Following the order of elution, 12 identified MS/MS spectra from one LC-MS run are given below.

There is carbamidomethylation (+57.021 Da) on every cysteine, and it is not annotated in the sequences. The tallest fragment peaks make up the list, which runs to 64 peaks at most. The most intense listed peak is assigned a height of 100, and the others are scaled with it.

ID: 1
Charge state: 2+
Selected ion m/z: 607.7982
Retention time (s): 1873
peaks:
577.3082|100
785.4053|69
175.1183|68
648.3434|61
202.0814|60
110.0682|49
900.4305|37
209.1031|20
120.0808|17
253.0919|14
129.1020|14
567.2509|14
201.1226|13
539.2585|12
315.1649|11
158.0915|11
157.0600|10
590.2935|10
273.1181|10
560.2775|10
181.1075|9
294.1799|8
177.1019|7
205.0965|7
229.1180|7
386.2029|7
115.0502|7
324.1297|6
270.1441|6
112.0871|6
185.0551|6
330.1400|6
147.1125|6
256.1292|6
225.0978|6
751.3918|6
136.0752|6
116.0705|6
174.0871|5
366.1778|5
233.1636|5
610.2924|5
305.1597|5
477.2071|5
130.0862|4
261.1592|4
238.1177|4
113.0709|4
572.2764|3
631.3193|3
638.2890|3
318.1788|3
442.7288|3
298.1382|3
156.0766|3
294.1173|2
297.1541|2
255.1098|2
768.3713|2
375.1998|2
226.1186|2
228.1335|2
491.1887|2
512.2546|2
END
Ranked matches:
1) SNIDHAPSAFR (confidence 99%)
PTMs: none
Cleavages seen: 6 of 10
Source protein: Pyruvate:ferredoxin (Flavodoxin) oxidoreductase (HMPREF9195_00206, A0AA87NRN2)
Fragment ions:
175.1183 y1 +R
577.3082 y5
648.3434 y6 +A
785.4053 y7 +H
900.4305 y8 +D
202.0814 b2 +SN
315.1649 b3 +I
567.2509 b5 +DH
638.2890 b6 +A
158.0915 y1-NH3
305.1597 y2-NH3
560.2775 y5-NH3
631.3193 y6-NH3
768.3713 y7-NH3
185.0551 b2-NH3
297.1541 b3-H2O
298.1382 b3-NH3
174.0871 a2
539.2585 a5
610.2924 a6
181.1075 internal-HA-CO
201.1226 internal-ID-CO
209.1031 internal-HA
225.0978 internal-DH-CO
228.1335 internal-NI
229.1180 internal-ID
238.1177 internal-APS-H2O
253.0919 internal-DH
256.1292 internal-APS
324.1297 internal-DHA
366.1778 internal-IDH
112.0871 immonium R-NH3
120.0808 immonium F

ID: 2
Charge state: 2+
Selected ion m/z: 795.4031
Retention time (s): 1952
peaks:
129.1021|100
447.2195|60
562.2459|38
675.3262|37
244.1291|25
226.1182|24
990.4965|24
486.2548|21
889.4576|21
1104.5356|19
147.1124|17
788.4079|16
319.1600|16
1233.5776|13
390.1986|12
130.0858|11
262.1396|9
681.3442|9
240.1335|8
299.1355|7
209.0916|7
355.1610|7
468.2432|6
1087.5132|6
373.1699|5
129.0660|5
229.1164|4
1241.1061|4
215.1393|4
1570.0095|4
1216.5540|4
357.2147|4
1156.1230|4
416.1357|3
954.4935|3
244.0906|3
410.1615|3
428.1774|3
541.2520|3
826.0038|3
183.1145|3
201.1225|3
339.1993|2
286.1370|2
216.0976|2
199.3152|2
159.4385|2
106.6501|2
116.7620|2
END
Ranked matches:
1) IDKENTTIIDGAGDK (confidence 99%)
PTMs: none
Cleavages seen: 13 of 14
Source protein: Chaperonin GroEL (groEL, A0AA87TFM2)
Fragment ions:
147.1124 y1 +K
262.1396 y2 +D
319.1600 y3 +G
390.1986 y4 +A
447.2195 y5 +G
562.2459 y6 +D
675.3262 y7 +I
788.4079 y8 +I
889.4576 y9 +T
990.4965 y10 +T
1104.5356 y11 +N
1233.5776 y12 +E
681.3442 y13²⁺ +K
229.1164 b2 +ID
357.2147 b3 +K
486.2548 b4 +E
129.1021 y1-H2O
130.0858 y1-NH3
244.1291 y2-H2O
373.1699 y4-NH3
1087.5132 y11-NH3
1216.5540 y12-NH3
339.1993 b3-H2O
468.2432 b4-H2O
201.1225 a2
129.0660 internal-GA
215.1393 internal-TI
216.0976 internal-NT
244.0906 internal-EN
286.1370 internal-IDG

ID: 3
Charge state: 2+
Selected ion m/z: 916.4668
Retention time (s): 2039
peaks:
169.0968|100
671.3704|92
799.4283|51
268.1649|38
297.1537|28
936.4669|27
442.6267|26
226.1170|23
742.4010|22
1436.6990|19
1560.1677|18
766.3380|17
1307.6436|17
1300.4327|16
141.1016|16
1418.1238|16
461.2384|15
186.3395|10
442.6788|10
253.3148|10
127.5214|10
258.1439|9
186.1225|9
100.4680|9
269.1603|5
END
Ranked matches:
1) GAPAVEGTAAAHGAPLGQEK (confidence 90%)
PTMs: none
Cleavages seen: 9 of 19
Source protein: Transketolase (HMPREF9195_01906, A0AA87TEG7)
Fragment ions:
461.2384 y4
671.3704 y6 +PL
742.4010 y7 +A
799.4283 y8 +G
936.4669 y9 +H
1307.6436 y14
1436.6990 y15 +E
226.1170 b3 +GAP
297.1537 b4 +A
258.1439 y2-H2O
269.1603 a4
141.1016 internal-AP-CO
169.0968 internal-AP
268.1649 internal-PAV

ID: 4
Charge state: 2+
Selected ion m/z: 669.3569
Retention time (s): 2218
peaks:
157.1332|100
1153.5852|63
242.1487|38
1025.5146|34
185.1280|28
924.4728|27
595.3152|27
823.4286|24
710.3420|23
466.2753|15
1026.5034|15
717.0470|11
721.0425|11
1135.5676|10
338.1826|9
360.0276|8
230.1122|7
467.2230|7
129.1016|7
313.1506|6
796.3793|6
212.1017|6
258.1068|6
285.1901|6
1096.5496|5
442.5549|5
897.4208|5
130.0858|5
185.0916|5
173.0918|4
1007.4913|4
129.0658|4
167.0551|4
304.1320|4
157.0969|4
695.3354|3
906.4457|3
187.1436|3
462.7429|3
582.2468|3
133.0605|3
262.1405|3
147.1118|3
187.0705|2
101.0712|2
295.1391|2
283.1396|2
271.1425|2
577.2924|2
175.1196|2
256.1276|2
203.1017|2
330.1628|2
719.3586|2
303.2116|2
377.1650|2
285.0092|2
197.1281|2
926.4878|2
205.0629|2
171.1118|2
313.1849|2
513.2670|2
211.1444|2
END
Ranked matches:
1) AIGATTLDEYRK (confidence 99%)
PTMs: none
Cleavages seen: 10 of 11
Fragment ions:
147.1118 y1 +K
303.2116 y2 +R
466.2753 y3 +Y
595.3152 y4 +E
710.3420 y5 +D
823.4286 y6 +L
924.4728 y7 +T
462.7429 y7²⁺
1025.5146 y8 +T
513.2670 y8²⁺
1096.5496 y9 +A
1153.5852 y10 +G
577.2924 y10²⁺
185.1280 b2 +AI
242.1487 b3 +G
313.1849 b4 +A
129.1016 y1-H2O
130.0858 y1-NH3
1135.5676 y10-H2O
157.1332 a2
285.1901 a4
101.0712 internal-GA-CO
129.0658 internal-GA
171.1118 internal-IG
173.0918 internal-AT
185.0916 internal-TT-H2O
203.1017 internal-TT
212.1017 internal-GAT-H2O
230.1122 internal-GAT
330.1628 internal-TLD

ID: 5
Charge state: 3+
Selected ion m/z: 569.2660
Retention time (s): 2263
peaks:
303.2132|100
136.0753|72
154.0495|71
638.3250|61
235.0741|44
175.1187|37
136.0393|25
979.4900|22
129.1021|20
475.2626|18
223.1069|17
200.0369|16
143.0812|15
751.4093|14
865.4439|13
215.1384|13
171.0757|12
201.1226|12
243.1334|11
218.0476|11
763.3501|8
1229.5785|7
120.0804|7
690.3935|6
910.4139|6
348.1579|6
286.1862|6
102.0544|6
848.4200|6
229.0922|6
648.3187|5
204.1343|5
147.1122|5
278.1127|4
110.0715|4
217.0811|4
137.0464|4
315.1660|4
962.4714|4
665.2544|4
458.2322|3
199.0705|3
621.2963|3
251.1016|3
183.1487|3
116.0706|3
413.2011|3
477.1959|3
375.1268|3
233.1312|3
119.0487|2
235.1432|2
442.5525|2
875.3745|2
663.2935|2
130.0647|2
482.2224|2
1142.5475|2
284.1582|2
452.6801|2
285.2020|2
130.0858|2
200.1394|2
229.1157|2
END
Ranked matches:
1) SM[+15.9949]IESYNNLYGDKR (confidence 99%)
PTMs: oxidation on M2
Cleavages seen: 11 of 13
Source protein: Peptidase M20 dimerisation domain-containing protein (HMPREF9195_00458, A0AA87TFN8)
Fragment ions:
175.1187 y1 +R
303.2132 y2 +K
475.2626 y4 +GD
638.3250 y5 +Y
751.4093 y6 +L
865.4439 y7 +N
979.4900 y8 +N
1142.5475 y9 +Y
1229.5785 y10 +S
235.0741 b2 +SM[+15.9949]
348.1579 b3 +I
477.1959 b4 +E
285.2020 y2-H2O
286.1862 y2-NH3
458.2322 y4-NH3
621.2963 y5-NH3
848.4200 y7-NH3
962.4714 y8-NH3
171.0757 b2-CH4SO
284.1582 b3-CH4SO
413.2011 b4-CH4SO
663.2935 b6-CH4SO
199.0705 internal-ES-H2O
215.1384 internal-IE-CO
217.0811 internal-ES
223.1069 internal-SY-CO
229.0922 internal-NN
243.1334 internal-IE
251.1016 internal-SY
278.1127 internal-YN
102.0544 immonium E
136.0753 immonium Y

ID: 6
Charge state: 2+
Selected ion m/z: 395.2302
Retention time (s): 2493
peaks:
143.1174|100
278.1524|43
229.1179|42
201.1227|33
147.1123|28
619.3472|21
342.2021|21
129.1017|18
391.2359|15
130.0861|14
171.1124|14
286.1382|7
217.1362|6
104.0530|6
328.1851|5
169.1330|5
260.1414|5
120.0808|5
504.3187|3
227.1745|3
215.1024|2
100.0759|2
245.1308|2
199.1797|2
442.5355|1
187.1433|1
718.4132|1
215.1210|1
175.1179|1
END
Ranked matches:
1) AVDIIMK (confidence 99%)
PTMs: none
Cleavages seen: 6 of 6
Fragment ions:
147.1123 y1 +K
278.1524 y2 +M
391.2359 y3 +I
504.3187 y4 +I
619.3472 y5 +D
718.4132 y6 +V
171.1124 b2 +AV
286.1382 b3 +D
129.1017 y1-H2O
130.0861 y1-NH3
260.1414 y2-H2O
143.1174 a2
199.1797 internal-II-CO
201.1227 internal-DI-CO
215.1024 internal-VD
217.1362 internal-IM-CO
227.1745 internal-II
229.1179 internal-DI
245.1308 internal-IM
328.1851 internal-VDI
342.2021 internal-DII
104.0530 immonium M

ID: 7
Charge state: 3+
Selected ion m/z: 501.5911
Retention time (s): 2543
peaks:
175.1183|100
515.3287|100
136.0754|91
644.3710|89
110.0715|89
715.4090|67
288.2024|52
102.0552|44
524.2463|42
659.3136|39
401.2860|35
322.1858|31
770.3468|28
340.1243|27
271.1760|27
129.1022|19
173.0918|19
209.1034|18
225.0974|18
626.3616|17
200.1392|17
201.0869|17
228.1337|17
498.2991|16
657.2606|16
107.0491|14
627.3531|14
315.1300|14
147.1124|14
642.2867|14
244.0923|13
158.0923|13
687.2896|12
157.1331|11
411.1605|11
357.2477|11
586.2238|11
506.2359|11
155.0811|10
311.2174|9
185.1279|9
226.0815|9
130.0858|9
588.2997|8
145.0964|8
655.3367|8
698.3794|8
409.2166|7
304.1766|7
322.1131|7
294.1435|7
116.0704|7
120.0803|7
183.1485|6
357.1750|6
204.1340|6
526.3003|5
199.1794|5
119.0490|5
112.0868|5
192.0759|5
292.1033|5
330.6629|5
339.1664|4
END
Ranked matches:
1) LAHSDYTAENILR (confidence 99%)
PTMs: none
Cleavages seen: 10 of 12
Source protein: Uncharacterized protein (HMPREF9195_01627, A0AA87NLZ3)
Fragment ions:
175.1183 y1 +R
288.2024 y2 +L
401.2860 y3 +I
515.3287 y4 +N
644.3710 y5 +E
715.4090 y6 +A
185.1279 b2 +LA
322.1858 b3 +H
409.2166 b4 +S
524.2463 b5 +D
158.0923 y1-NH3
271.1760 y2-NH3
498.2991 y4-NH3
626.3616 y5-H2O
698.3794 y6-NH3
304.1766 b3-H2O
506.2359 b5-H2O
770.3468 b7-H2O
157.1331 a2
145.0964 internal-TA-CO
155.0811 internal-TA-H2O
173.0918 internal-TA
200.1392 internal-NI-CO
201.0869 internal-AE
209.1034 internal-AH
225.0974 internal-HS
226.0815 internal-EN-H2O
228.1337 internal-NI
244.0923 internal-EN
315.1300 internal-AEN
322.1131 internal-HSD-H2O
339.1664 internal-ENI-H2O
340.1243 internal-HSD
357.1750 internal-ENI
411.1605 internal-AHSD
102.0552 immonium E
110.0715 immonium H
112.0868 immonium R-NH3
136.0754 immonium Y

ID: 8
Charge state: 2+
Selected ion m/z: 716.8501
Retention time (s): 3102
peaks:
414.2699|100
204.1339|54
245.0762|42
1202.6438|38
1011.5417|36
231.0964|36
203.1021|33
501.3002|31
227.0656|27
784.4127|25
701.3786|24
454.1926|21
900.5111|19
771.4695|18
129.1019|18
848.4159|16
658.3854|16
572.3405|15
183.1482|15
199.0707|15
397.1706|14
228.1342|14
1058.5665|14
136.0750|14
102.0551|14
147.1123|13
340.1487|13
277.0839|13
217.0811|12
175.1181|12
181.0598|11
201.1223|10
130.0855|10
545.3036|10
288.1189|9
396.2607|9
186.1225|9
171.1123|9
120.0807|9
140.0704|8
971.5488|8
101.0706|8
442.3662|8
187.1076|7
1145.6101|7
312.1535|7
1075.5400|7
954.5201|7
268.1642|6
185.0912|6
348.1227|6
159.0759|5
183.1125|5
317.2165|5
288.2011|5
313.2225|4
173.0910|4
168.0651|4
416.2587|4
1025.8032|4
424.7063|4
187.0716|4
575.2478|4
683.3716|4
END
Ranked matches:
1) EDLGGLM[+15.9949]EASPLGK (confidence 99%)
PTMs: oxidation on M7
Cleavages seen: 10 of 13
Source protein: Leucine rich repeat-containing protein (HMPREF9195_00180, A0AA87TG20)
Fragment ions:
147.1123 y1 +K
204.1339 y2 +G
317.2165 y3 +L
414.2699 y4 +P
501.3002 y5 +S
572.3405 y6 +A
701.3786 y7 +E
848.4159 y8 +M[+15.9949]
424.7063 y8²⁺
1075.5400 y11 +GGL
245.0762 b2 +ED
129.1019 y1-H2O
130.0855 y1-NH3
186.1225 y2-H2O
187.1076 y2-NH3
396.2607 y4-H2O
683.3716 y7-H2O
784.4127 y8-CH4SO
954.5201 y10-CH4SO
1011.5417 y11-CH4SO
227.0656 b2-H2O
340.1487 b3-H2O
397.1706 b4-H2O
454.1926 b5-H2O
102.0551 a1
217.0811 a2
159.0759 internal-AS
171.1123 internal-LG
185.0912 internal-SP
228.1342 internal-LGG
268.1642 internal-PLG
277.0839 internal-M[+15.9949]E
288.1189 internal-EAS
348.1227 internal-M[+15.9949]EA

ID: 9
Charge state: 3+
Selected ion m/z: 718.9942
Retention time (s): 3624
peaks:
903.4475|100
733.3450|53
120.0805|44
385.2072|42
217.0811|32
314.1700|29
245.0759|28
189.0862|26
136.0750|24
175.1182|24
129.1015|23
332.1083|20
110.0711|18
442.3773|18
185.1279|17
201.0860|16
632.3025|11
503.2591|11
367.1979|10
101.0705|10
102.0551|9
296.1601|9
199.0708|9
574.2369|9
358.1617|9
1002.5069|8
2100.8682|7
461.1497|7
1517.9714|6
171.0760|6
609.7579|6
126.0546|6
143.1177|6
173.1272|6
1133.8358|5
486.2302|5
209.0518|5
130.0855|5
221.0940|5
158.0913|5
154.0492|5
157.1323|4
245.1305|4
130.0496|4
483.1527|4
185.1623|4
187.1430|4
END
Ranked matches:
1) SEDELFSEDTVGITEQAER (confidence 99%)
PTMs: none
Cleavages seen: 10 of 18
Source protein: ABC3 transporter permease C-terminal domain-containing protein (HMPREF9195_02080, A0AA87NKJ6)
Fragment ions:
175.1182 y1 +R
503.2591 y4 +QAE
632.3025 y5 +E
733.3450 y6 +T
903.4475 y8 +GI
1002.5069 y9 +V
217.0811 b2 +SE
332.1083 b3 +D
461.1497 b4 +E
574.2369 b5 +L
158.0913 y1-NH3
486.2302 y4-NH3
199.0708 b2-H2O
189.0862 a2
201.0860 internal-AE
245.0759 internal-ED
358.1617 internal-DEL
101.0705 immonium Q
102.0551 immonium E
120.0805 immonium F

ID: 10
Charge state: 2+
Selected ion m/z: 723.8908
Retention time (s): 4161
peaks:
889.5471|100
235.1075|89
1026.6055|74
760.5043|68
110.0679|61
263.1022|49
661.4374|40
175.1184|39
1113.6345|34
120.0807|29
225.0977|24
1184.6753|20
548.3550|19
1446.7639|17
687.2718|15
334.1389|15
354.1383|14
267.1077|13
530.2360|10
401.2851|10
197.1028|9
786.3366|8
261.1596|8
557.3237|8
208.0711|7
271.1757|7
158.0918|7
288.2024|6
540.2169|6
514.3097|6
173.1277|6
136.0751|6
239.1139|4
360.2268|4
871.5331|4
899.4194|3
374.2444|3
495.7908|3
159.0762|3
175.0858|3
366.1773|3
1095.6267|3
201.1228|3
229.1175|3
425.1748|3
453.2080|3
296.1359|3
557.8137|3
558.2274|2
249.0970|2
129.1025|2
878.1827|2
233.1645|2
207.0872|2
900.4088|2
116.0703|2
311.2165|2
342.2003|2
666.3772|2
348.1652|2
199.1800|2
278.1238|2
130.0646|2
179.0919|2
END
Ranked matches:
1) DFASHEVLFLLR (confidence 99%)
PTMs: none
Cleavages seen: 11 of 11
Source protein: Pyruvate, phosphate dikinase (HMPREF9195_01616, A0AA87NSD1)
Fragment ions:
175.1184 y1 +R
288.2024 y2 +L
401.2851 y3 +L
548.3550 y4 +F
661.4374 y5 +L
760.5043 y6 +V
889.5471 y7 +E
1026.6055 y8 +H
1113.6345 y9 +S
557.3237 y9²⁺
1184.6753 y10 +A
666.3772 y11²⁺ +F
263.1022 b2 +DF
334.1389 b3 +A
558.2274 b5 +SH
687.2718 b6 +E
786.3366 b7 +V
899.4194 b8 +L
158.0918 y1-NH3
271.1757 y2-NH3
871.5331 y7-H2O
1095.6267 y9-H2O
540.2169 b5-H2O
235.1075 a2
530.2360 a5
1446.7639 prec
159.0762 internal-AS
197.1028 internal-SH-CO
201.1228 internal-EV-CO
207.0872 internal-SH-H2O
225.0977 internal-SH
229.1175 internal-EV
233.1645 internal-LF-CO
239.1139 internal-HE-CO
249.0970 internal-HE-H2O
261.1596 internal-LF
267.1077 internal-HE
278.1238 internal-ASH-H2O
296.1359 internal-ASH
342.2003 internal-EVL
348.1652 internal-HEV-H2O
354.1383 internal-SHE
360.2268 internal-VLF
366.1773 internal-HEV
374.2444 internal-LFL
425.1748 internal-ASHE
453.2080 internal-SHEV
120.0807 immonium F

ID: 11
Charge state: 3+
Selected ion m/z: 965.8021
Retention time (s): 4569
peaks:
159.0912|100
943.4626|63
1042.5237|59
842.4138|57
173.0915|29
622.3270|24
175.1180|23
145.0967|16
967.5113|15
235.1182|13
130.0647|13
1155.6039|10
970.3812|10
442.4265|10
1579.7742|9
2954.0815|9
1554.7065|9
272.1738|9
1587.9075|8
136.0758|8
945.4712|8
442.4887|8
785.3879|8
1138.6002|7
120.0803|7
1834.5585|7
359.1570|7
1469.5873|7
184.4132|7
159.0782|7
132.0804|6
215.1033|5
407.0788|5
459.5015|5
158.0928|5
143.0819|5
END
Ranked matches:
1) TAADLLPHFSENEEWLVTGYGTAAFR (confidence 90%)
PTMs: none
Cleavages seen: 10 of 25
Source protein: Universal bacterial protein YeaZ (HMPREF9195_00154, A0AA87NU27)
Fragment ions:
175.1180 y1 +R
622.3270 y6
785.3879 y7 +Y
842.4138 y8 +G
943.4626 y9 +T
1042.5237 y10 +V
1155.6039 y11 +L
173.0915 b2 +TA
359.1570 b4 +AD
1554.7065 b14
158.0928 y1-NH3
1138.6002 y11-NH3
145.0967 a2
143.0819 internal-AA
235.1182 internal-PH
120.0803 immonium F
136.0758 immonium Y
159.0912 immonium W

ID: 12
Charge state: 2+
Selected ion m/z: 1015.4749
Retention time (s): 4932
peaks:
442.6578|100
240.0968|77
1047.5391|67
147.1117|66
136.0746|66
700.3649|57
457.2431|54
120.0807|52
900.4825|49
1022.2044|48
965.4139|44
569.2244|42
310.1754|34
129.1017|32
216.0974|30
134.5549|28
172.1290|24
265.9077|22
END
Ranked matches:
1) [-17.0265]-QQTNNEDGLFTVATAFYK (confidence 90%)
PTMs: cyclisation to pyroglutamate on the N-terminus
Cleavages seen: 8 of 17
Source protein: Cyclic nucleotide-binding domain-containing protein (HMPREF9195_00483, A0AA87NUK1)
Fragment ions:
147.1117 y1 +K
310.1754 y2 +Y
457.2431 y3 +F
700.3649 y6 +ATA
900.4825 y8 +TV
1047.5391 y9 +F
240.0968 b2 +[-17.0265]-QQ
569.2244 b5 +TNN
129.1017 y1-H2O
216.0974 internal-TN
120.0807 immonium F
136.0746 immonium Y

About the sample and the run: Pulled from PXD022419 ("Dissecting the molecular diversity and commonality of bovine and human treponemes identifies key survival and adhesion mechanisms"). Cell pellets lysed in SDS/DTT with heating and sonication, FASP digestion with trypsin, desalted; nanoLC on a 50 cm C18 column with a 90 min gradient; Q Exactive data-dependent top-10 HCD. Sample details: material: cell pellet. Digestion enzyme: trypsin. Instrument for these spectra: Q Exactive.